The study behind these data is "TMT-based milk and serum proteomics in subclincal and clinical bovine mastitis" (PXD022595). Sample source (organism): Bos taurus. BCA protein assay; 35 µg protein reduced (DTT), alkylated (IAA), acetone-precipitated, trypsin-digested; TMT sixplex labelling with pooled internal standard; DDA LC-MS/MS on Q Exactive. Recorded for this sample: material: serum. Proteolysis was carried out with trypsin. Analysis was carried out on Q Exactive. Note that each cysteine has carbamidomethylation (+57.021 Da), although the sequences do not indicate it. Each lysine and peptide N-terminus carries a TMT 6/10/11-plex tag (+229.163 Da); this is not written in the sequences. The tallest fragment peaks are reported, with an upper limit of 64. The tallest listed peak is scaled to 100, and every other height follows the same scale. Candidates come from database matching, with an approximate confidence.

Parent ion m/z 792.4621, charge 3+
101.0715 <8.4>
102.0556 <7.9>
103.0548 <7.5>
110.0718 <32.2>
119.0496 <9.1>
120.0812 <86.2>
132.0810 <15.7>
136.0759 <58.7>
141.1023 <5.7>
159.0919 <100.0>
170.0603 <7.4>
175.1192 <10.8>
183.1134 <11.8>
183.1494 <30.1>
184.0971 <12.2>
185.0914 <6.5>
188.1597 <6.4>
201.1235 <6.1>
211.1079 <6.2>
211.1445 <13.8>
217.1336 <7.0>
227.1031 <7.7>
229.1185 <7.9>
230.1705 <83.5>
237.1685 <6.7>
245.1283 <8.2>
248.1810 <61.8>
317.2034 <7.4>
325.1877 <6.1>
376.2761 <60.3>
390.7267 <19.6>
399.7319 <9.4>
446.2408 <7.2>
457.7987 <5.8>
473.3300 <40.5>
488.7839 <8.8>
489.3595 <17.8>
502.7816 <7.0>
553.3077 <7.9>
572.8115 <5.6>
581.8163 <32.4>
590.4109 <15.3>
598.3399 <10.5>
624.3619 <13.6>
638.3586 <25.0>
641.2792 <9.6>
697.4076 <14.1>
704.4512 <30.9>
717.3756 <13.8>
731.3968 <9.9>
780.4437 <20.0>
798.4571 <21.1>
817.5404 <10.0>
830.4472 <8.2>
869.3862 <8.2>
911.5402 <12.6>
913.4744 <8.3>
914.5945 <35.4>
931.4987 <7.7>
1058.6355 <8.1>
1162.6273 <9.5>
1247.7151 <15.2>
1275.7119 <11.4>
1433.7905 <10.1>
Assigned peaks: 376.28 (y1) | 489.36 (y2) | 590.41 (y3) | 704.45 (y4) | 817.54 (y5) | 914.59 (y6) | 457.80 (y6 2+) | 446.24 (b5 2+) | 502.78 (b6 2+) | 553.31 (b7 2+) | 1162.63 (b8) | 581.82 (b8 2+) | 1275.71 (b9) | 638.36 (b9 2+) | 731.40 (b10 2+) | 572.81 (b8-H2O 2+) | 1247.72 (a9) | 183.15 (internal PL-CO) | 211.14 (internal PL) | 325.19 (internal PIN) | 120.08 (immonium F) | 159.09 (immonium W) | 230.17 (tag ion)
Candidate sequences:
- RFTCPLTGLWPINTLK - 99%
Error: +1.8 ppm
Intensity explained: 53%
Cleavages seen: 11 of 15
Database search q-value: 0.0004
Protein match: Beta-2-glycoprotein 1 (APOH, P17690)
Protein positions: 63-78
Species: Bos taurus
Observed mass: 2374.364 Da
Residues whose order the peaks leave open: R1-P5